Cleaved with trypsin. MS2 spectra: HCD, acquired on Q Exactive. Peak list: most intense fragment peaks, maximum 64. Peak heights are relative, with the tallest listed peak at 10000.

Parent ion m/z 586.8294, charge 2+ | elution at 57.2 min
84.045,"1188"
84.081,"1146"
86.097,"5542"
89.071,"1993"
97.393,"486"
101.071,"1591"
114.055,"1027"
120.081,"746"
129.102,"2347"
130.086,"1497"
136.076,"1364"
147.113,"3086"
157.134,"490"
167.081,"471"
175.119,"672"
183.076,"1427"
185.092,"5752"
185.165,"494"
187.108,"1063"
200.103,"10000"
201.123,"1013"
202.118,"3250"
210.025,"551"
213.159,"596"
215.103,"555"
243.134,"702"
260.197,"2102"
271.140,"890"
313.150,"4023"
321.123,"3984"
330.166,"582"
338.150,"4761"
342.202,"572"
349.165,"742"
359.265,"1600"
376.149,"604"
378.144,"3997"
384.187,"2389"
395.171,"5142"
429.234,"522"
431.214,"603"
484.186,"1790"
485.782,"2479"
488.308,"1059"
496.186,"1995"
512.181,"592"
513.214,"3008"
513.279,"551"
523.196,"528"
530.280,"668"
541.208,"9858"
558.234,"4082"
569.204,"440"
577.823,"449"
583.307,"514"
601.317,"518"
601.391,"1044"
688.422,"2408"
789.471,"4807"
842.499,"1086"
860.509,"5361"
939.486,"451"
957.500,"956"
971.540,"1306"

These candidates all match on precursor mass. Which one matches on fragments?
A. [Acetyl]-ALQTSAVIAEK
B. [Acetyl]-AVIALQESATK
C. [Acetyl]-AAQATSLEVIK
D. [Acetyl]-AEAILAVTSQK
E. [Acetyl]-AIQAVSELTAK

Best fit: C

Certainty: very strong
Marked peaks: 147.11 y1; 260.20 y2; 359.27 y3; 488.31 y4; 601.39 y5; 688.42 y6; 789.47 y7; 860.51 y8; 114.06 b1; 185.09 b2; 313.15 b3; 384.19 b4; 129.10 y1-H2O; 130.09 y1-NH3; 842.50 y8-H2O; 971.54 y9-NH3; 485.78 y9-H2O^2; 167.08 b2-H2O; 577.82 precursor-H2O^2; 271.14 int AQA; 330.17 int SLE; 342.20 int LEV; 429.23 int SLEV; 431.21 int TSLE; 84.05 immonium E-H2O; 84.08 immonium K-NH3; 86.10 immonium L/I; 101.07 immonium Q